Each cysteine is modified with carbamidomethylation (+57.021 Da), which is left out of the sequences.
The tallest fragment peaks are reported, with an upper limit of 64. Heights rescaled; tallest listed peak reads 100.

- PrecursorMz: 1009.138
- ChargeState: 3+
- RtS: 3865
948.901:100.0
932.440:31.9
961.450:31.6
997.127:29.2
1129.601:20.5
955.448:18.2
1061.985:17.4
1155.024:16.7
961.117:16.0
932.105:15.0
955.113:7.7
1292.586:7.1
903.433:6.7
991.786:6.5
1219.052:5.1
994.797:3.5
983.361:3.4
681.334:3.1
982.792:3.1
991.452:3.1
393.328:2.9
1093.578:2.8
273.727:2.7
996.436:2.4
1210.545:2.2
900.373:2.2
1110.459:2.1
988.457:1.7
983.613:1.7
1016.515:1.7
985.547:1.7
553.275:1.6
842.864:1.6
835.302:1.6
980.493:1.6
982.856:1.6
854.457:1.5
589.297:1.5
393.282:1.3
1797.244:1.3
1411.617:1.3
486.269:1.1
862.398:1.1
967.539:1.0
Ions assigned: y9 (1110.459); y12 +TTV (1411.617); y15++ +SAD (842.864); y16++ +D (900.373); y17++ +P (948.901); y19++ +LI (1061.985); y20++ +W (1155.024); y21++ +Q (1219.052); y22++ +F (1292.586); y24+++ +PI (932.105); y25+++ +S (961.117); b5 (589.297); b7 +QW (903.433); b8 +L (1016.515); b9 +I (1129.601); y18-H2O++ (996.436); y21-NH3++ (1210.545); internal-PIFQ (486.269); y24+++ iso1 (932.440); y25+++ iso1 (961.450)
Candidate: [+43.0058]-TSPIFQWLIPDSADTTVTSTHCAYDR [35%]

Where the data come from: Source species: Mus musculus. Sample details: genotype: humanized sickle cell disease (Townes); material: urinary exosomes. The enzyme used for digestion was trypsin. Spectra from LTQ Orbitrap, fragmentation method CID.